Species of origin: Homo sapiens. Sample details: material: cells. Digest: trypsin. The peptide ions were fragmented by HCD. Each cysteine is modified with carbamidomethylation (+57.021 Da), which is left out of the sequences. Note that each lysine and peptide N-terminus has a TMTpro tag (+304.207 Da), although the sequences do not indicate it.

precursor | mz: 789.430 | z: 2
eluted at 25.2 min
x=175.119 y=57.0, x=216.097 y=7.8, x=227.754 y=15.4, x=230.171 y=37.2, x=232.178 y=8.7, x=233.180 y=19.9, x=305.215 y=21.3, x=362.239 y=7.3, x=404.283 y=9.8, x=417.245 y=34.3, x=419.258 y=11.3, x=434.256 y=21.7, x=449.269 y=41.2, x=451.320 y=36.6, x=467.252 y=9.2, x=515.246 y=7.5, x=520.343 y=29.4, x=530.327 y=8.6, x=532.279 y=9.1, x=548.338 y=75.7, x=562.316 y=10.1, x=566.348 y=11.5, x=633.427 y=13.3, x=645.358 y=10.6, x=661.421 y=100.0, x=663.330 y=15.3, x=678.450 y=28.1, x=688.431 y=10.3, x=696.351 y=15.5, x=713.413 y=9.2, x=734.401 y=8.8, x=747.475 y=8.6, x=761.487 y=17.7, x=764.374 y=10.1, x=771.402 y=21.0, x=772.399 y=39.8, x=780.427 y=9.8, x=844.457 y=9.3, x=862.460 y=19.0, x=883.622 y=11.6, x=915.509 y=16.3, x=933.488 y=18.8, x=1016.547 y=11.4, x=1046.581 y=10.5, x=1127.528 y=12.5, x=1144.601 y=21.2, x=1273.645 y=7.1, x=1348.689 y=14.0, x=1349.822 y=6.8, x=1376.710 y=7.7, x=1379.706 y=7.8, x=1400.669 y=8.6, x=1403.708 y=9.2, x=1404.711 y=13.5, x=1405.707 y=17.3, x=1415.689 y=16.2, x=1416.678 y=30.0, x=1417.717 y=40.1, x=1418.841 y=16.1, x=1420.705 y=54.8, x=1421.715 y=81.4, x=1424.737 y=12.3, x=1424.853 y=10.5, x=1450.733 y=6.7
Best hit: EQTAQAIANTAR (very high, 99%)
Modified residues: only the fixed ones
Elemental formula: C59[13C]7H113N19[15N]2O23
Calculated monoisotopic mass: 1576.8494 Da
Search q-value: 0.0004
Species: Homo sapiens
Order taken from the database: A8-A11
Fragment annotation:
- 175.119: y(1)
- 305.215: tag ion
- 434.256: b(1)
- 532.279: y(5)
- 562.316: b(2)
- 645.358: y(6)
- 734.401: b(4)
- 780.427: prec-H2O++
- 844.457: y(8)
- 862.460: b(5)
- 915.509: y(9)
- 933.488: b(6)
- 1016.547: y(10)
- 1046.581: b(7)
- 1144.601: y(11)